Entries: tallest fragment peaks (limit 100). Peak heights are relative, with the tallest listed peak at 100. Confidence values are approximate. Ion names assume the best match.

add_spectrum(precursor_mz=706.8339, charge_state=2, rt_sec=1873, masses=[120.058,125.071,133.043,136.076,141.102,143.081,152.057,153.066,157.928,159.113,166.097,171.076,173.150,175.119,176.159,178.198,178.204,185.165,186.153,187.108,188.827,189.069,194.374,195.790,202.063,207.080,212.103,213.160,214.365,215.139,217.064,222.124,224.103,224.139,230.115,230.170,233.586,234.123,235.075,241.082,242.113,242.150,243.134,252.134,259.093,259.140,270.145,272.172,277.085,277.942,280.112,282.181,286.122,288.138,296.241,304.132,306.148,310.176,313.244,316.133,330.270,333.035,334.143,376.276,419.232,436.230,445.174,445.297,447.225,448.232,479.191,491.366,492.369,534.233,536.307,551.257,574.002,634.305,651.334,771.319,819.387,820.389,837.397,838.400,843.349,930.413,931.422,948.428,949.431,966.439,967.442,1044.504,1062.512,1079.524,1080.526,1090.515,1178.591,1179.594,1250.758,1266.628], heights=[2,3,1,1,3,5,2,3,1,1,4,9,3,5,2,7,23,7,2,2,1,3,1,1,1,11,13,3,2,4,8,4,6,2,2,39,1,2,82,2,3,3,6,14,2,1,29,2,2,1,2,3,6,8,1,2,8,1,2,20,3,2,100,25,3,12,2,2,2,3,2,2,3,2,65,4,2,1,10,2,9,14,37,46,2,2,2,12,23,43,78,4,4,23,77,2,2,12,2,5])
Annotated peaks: 376.276 = y1, 536.307 = y2, 651.334 = y3, 837.397 = y5, 966.439 = y6, 1079.524 = y7, 1178.591 = y8, 235.075 = b2, 334.143 = b3, 447.225 = b4, 634.305 = y3-NH3, 819.387 = y5-H2O, 948.428 = y6-H2O, 171.076 = b2-CH4SO, 217.064 = b2-H2O, 270.145 = b3-CH4SO, 316.133 = b3-H2O, 207.080 = a2, 306.148 = a3, 419.232 = a4, 159.113 = int SV-CO, 185.165 = int VI-CO, 187.108 = int SV, 213.160 = int VI, 215.139 = int IE-CO, 241.082 = int EE-H2O, 243.134 = int IE, 259.093 = int EE, 133.043 = immonium C(cam), 230.170 = cleaved tag
Peptide: M[Oxidation]SVIEEGDC[Carbamidomethyl]K[TMT6plex]
Probability: 99%
Alternatives: none
Molecular formula: C54[13C]4H98N13[15N]O22S2; Matched intensity: 55%; Cleavages seen: 7 of 9; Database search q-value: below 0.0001; Protein: Glycogen phosphorylase, brain form (Pygb, Q8CI94); Position in protein: 429-438; Organism: Mus musculus

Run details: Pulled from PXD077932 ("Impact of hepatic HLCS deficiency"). The material is from Mus musculus. Conditions of this sample: run type: fraction series; material: liver; genotype: Hlcs floxed; time: 24 h fasted; tmt mix: eGFP-injected control and iCre-injected Hlcs liver knockout; fraction: 20. Enzyme used for proteolysis: trypsin. The peptide ions were fragmented by HCD; the mass spectrometer was Orbitrap Fusion Lumos.